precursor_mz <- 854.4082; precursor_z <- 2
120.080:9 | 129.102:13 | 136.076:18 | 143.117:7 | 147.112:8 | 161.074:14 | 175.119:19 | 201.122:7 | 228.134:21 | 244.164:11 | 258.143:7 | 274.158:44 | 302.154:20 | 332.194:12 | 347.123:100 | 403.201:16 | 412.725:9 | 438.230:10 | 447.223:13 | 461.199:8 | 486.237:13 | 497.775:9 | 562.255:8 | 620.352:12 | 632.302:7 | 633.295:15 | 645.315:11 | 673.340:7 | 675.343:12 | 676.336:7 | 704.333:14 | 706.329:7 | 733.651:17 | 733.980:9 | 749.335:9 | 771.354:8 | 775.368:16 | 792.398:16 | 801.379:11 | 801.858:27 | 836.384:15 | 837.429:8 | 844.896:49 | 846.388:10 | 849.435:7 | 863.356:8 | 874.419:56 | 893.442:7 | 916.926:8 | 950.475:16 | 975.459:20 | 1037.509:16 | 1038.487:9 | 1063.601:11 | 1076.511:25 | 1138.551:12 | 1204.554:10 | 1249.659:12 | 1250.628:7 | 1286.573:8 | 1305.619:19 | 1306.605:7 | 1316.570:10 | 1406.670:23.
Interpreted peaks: 175.119 (y1 +R), 706.329 (y7), 874.419 (y9 +PA), 975.459 (y10 +T), 1076.511 (y11 +T), 1305.619 (y13 +TQ), 1406.670 (y14 +T), 302.154 (b2 +(cam)-ML), 403.201 (b3 +T), 632.302 (b5 +TQ), 486.237 (b4-H2O), 161.074 (a1), 274.158 (a2)
Peptide call: (cam)-MLTTQTTPAGMSAANR
Certainty: 65%
Close rivals: M(cam)LTTQTTPAGMSAANR 5%
The doubt is over which residue is modified.

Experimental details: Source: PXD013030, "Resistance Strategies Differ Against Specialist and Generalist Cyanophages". The sample: organism: Synechococcus; treatment: cyanophage infection. The protease used was trypsin. Spectra were recorded on Q Exactive using HCD fragmentation.